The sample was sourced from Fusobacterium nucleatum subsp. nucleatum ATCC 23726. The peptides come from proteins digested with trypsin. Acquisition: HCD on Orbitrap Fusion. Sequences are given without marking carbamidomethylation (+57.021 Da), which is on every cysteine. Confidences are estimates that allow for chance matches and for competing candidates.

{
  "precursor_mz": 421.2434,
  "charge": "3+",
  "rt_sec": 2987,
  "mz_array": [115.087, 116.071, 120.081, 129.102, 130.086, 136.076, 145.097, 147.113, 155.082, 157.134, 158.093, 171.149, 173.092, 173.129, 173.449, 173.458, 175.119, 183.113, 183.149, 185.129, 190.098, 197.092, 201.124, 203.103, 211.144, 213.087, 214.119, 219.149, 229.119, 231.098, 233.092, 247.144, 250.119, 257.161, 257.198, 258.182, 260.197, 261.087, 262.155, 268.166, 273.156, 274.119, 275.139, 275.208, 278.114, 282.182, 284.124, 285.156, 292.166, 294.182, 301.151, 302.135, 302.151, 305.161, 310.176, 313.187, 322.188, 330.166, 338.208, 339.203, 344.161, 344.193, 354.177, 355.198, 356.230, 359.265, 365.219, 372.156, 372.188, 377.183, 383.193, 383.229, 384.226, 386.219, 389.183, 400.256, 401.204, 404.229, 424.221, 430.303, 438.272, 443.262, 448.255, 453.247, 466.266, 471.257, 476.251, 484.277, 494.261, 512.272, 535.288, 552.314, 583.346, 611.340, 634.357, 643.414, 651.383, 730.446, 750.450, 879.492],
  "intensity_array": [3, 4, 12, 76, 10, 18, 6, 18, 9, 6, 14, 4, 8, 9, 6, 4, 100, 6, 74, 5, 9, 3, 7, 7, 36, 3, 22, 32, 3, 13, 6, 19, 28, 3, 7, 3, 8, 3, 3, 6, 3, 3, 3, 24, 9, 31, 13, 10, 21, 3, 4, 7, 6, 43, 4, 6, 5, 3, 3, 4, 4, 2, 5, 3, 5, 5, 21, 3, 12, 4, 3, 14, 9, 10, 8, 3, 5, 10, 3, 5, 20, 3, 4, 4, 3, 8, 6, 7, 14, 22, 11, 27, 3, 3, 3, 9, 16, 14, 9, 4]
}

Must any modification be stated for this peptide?
No modifications to list.

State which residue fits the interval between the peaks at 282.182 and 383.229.
Gap 101.047: threonine (T), residue mass 101.048.

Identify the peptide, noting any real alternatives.
PIATEVVNYKK 99%

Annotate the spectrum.
129.102: y1-H2O; 130.086: y1-NH3; 136.076: immonium Y; 147.113: y1; 183.149: a2; 211.144: b2; 257.198: y2-H2O; 258.182: y2-NH3; 275.208: y2; 282.182: b3; 284.124: int ATE-H2O; 302.135: int ATE; 313.187: int VVN; 330.166: int TEV; 365.219: b4-H2O; 377.183: int VNY; 383.229: b4; 401.204: int ATEV; 438.272: y3; 476.251: int VVNY; 484.277: a5; 494.261: b5-H2O; 512.272: b5; 535.288: y4-NH3; 552.314: y4; 583.346: a6; 611.340: b6; 634.357: y5-NH3; 651.383: y5; 750.450: y6; 879.492: y7

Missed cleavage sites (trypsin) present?
Yes: after K10 (1 in all).

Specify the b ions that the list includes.
b2, b3, b4, b5 and b6.

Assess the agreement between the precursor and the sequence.
Using the theoretical m/z of 421.2432, one obtains an error of +0.5 ppm.